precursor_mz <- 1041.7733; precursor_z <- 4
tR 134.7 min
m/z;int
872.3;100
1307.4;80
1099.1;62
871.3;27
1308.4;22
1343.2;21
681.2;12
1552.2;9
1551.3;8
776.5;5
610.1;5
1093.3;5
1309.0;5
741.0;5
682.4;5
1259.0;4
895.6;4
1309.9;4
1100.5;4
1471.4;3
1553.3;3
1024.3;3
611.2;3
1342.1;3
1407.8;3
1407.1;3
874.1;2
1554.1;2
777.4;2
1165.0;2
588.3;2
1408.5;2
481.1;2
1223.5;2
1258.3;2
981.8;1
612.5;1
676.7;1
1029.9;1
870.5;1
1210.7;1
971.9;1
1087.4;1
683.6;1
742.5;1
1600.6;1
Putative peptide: (+229.16)-EQTSPVPPSAQEAPPPLESPRPPGPPATSGC(+57.02)DLAGTWR [90%]
Mods: a TMT 6/10/11-plex tag on the N-terminus and carbamidomethylation on C31 | Precursor error: +1.3 ppm | Matched intensity: 52% | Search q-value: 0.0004 | From protein: Serine/threonine-protein kinase DCLK2 (Dclk2, Q6PGN3) | Location: 715-752 | Organism: Mus musculus | Neutral mass: 4163.064 Da | Stretches of unproven order: E1-T3, S4-V6, P7-Q11, P15-R38
Interpreted peaks: 588.3 is b3+ | 741.0 is b12++ | 776.5 is b13++ | 871.3 is b6+ | 872.3 is y25+++ | 895.6 is y26+++ | 1259.0 is y24++ | 1307.4 is y25++ | 1407.1 is y27++

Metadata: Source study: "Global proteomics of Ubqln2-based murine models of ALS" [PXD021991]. Species listed for the study: Homo sapiens and Mus musculus. Conditions of this sample: material: hippocampus; tmt channels: Ubqln2 knockout and wild type littermates mixed; method: TMT10-plex SPS-MS3, Orbitrap Fusion; fraction: 9. The enzyme used for digestion was trypsin. Acquired with CID fragmentation. Fragment tolerance: 0.5 m/z.